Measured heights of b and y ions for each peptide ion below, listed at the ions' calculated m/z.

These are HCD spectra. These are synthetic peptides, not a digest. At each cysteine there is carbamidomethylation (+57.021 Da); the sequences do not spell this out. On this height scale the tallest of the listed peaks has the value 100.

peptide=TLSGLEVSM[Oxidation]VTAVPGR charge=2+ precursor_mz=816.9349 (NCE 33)
175.119	33	y1
215.139	20	b2
302.171	4	b3
329.193	30	y3
359.193	8	b4
428.262	4	y4
472.277	4	b5
499.299	5	y5
600.346	6	y6
700.388	4	b7
766.411	5	y15^2
933.482	6	y9
1161.593	100	y11

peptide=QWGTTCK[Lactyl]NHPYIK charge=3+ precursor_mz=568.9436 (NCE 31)
147.113	100	y1
260.197	85	y2
329.190	6	y5^2
386.211	5	y6^2
423.260	12	y3
473.214	6	b4
486.269	7	y7^2
520.313	45	y4
657.372	26	y5
695.843	2	y11^2
771.415	11	y6
971.531	14	y7
1185.511	2	b9

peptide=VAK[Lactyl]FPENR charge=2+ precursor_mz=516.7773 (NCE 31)
171.113	18	b2
175.119	42	y1
289.162	15	y2
331.666	1	y5^2
371.229	47	b3
418.204	4	y3
431.725	7	y6^2
467.243	4	y7^2
515.257	100	y4
518.297	3	b4
662.326	80	y5
744.393	1	b6
858.436	1	b7
862.442	45	y6
933.479	25	y7